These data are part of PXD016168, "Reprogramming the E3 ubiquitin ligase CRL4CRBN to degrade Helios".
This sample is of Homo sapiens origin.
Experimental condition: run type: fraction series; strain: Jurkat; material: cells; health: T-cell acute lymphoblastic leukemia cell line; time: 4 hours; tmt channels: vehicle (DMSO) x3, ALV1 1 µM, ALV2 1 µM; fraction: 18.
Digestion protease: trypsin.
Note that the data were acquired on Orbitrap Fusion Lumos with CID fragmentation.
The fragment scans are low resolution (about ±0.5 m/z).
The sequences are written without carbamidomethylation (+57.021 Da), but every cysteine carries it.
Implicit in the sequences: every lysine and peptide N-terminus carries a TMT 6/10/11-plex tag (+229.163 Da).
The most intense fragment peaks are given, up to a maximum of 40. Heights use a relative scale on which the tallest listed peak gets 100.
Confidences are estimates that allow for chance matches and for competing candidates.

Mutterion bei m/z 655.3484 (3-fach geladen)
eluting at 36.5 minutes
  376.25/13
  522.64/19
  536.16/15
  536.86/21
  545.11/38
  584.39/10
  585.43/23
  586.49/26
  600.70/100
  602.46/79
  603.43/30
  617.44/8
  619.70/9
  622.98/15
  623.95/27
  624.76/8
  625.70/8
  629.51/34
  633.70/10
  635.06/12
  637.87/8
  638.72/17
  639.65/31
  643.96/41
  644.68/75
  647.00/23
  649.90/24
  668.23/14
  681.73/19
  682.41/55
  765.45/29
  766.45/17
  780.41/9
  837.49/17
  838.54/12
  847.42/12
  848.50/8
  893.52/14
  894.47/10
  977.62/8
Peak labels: b9++ 600.70; y3 602.46; y3 13C 603.43; y4 765.45; y3-NH3 585.43; b10++ 681.73; b6 837.49; y4 13C 766.45; b8++ 536.16; y5 893.52; y1 or a2 376.25; b5 780.41; b4 617.44
Rank 1: SSNVYGPHQYPEK, probability 0.99
Elemental formula: C83[13C]8H136N20[15N]2O26; Monoisotopic mass: 1963.0205 Da; Matched intensity: 39%; Backbone bonds with an ion: 6 of 12; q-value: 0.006; Organism: Homo sapiens